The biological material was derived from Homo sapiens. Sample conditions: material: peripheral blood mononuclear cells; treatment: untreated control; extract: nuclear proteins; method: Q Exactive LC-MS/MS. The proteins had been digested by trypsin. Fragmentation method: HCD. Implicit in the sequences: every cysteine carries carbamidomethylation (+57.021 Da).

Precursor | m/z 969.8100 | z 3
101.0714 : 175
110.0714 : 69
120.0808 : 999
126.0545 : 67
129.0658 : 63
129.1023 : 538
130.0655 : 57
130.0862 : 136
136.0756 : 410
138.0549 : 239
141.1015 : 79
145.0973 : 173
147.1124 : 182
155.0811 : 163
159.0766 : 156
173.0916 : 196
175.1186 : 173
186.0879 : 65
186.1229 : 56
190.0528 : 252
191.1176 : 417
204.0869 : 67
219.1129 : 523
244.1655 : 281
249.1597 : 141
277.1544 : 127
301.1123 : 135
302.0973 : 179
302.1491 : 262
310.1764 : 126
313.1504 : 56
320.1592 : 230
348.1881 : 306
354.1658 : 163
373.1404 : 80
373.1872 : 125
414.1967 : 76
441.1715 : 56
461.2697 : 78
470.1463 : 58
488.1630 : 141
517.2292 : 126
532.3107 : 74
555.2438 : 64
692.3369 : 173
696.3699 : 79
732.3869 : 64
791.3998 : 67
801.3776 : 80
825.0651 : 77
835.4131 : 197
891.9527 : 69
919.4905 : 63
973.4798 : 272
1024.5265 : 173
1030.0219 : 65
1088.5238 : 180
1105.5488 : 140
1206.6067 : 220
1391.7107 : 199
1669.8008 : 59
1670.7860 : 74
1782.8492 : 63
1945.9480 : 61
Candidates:
* FATASADGQIYIYDGKTGEKVCALGGSK: almost certain
Modified residues: only the fixed ones; Chemical formula: C127H199N33O43S; Calculated mass: 2906.4120 Da; Error: -1.3 ppm; Matched intensity: 73%; Bond coverage: 16 of 27; Protein match: WD repeat-containing protein 1 (WDR1, O75083); Taxon: Homo sapiens; Observed mass: 2906.408 Da
Assigned peaks:
101.0714 : 175 "imm. Q"
110.0714 : 69 "n/a"
120.0808 : 999 "imm. F"
126.0545 : 67 "n/a"
129.0658 : 63 "n/a"
129.1023 : 538 "y1-H2O"
130.0655 : 57 "n/a"
130.0862 : 136 "y1-NH3"
136.0756 : 410 "imm. Y"
138.0549 : 239 "n/a"
141.1015 : 79 "n/a"
145.0973 : 173 "internal AT-CO"
147.1124 : 182 "y1"
155.0811 : 163 "internal AT-H2O"
159.0766 : 156 "internal AS"
173.0916 : 196 "internal AT"
175.1186 : 173 "n/a"
186.0879 : 65 "internal GQ"
186.1229 : 56 "internal GK"
190.0528 : 252 "n/a"
191.1176 : 417 "a2"
204.0869 : 67 "n/a"
219.1129 : 523 "b2"
244.1655 : 281 "n/a"
249.1597 : 141 "internal IY-CO"
277.1544 : 127 "internal IY"
301.1123 : 135 "internal DGQ"
302.0973 : 179 "n/a"
302.1491 : 262 "b3-H2O"
310.1764 : 126 "n/a"
313.1504 : 56 "n/a"
320.1592 : 230 "b3"
348.1881 : 306 "y4"
354.1658 : 163 "n/a"
373.1404 : 80 "n/a"
373.1872 : 125 "b4-H2O"
414.1967 : 76 "internal DGQI"
441.1715 : 56 "n/a"
461.2697 : 78 "y5"
470.1463 : 58 "n/a"
488.1630 : 141 "n/a"
517.2292 : 126 "n/a"
532.3107 : 74 "y6"
555.2438 : 64 "internal YIYD"
692.3369 : 173 "y7"
696.3699 : 79 "y14^2+"
732.3869 : 64 "n/a"
791.3998 : 67 "y8"
801.3776 : 80 "n/a"
825.0651 : 77 "n/a"
835.4131 : 197 "y16^2+"
891.9527 : 69 "y17^2+"
919.4905 : 63 "y9"
973.4798 : 272 "y18^2+"
1024.5265 : 173 "n/a"
1030.0219 : 65 "y19^2+"
1088.5238 : 180 "y11-NH3"
1105.5488 : 140 "y11"
1206.6067 : 220 "y12"
1391.7107 : 199 "y14"
1669.8008 : 59 "y16"
1670.7860 : 74 "n/a"
1782.8492 : 63 "n/a"
1945.9480 : 61 "y18"